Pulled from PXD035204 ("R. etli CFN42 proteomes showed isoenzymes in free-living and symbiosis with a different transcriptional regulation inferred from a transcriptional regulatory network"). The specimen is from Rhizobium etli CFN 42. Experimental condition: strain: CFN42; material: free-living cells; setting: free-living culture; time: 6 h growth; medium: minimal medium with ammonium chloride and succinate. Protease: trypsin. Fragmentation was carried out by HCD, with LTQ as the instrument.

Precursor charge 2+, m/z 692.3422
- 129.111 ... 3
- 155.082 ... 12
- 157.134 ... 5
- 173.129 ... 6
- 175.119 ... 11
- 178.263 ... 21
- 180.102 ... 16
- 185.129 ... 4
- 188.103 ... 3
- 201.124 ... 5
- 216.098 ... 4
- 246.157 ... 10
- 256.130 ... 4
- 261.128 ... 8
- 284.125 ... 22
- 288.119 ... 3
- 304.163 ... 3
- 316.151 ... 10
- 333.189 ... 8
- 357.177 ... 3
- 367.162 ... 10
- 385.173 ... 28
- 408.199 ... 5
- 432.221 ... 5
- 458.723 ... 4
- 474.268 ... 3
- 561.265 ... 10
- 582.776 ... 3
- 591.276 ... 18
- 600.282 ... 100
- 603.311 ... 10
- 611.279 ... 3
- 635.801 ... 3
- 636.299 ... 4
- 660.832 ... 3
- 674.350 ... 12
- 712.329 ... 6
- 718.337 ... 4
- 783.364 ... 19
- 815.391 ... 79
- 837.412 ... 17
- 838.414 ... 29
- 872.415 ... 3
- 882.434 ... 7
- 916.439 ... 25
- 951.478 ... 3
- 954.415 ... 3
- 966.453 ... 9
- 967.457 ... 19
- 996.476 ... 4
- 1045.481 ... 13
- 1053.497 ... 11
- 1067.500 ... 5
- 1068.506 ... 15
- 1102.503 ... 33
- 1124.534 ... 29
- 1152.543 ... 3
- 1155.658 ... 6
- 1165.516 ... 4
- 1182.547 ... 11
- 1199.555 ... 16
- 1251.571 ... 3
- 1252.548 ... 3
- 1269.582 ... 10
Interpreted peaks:
  155.08 PG internal
  157.13 a2
  175.12 y1
  185.13 b2
  246.16 y2
  284.13 PGE internal
  288.12 GET internal
  385.17 PGET internal
  408.20 y7++
  458.72 y8++
  474.27 y4
  591.28 y11-H2O++
  600.28 y11++
  603.31 y5
  635.80 y12++
  636.30 y12++ iso1
  718.34 y6
  815.39 y7
  916.44 y8
  1045.48 y9
  1102.50 y10
  1199.56 y11
Peptide call: LAPGETPDEVEAR
P(correct): 0.99
Not ruled out: none found
Modifications: none; Error: +1.5 ppm; Matched intensity: 54%; Bonds covered: 11 of 12; From protein: Endonuclease III (nth, Q2K410); Taxon: Rhizobium etli; Observed mass: 1382.670 Da; Residues the ladder does not order: V10-E11
Further peaks fit a co-eluting peptide: IM(ox)AGNVATYDGTR, charge 2, m/z 692.83; its peaks: b2 261.13, y3 333.19, y5 611.28, y6 712.33, y7 783.36, y8 882.43, y9 996.48, y10 1053.50, y11 1124.53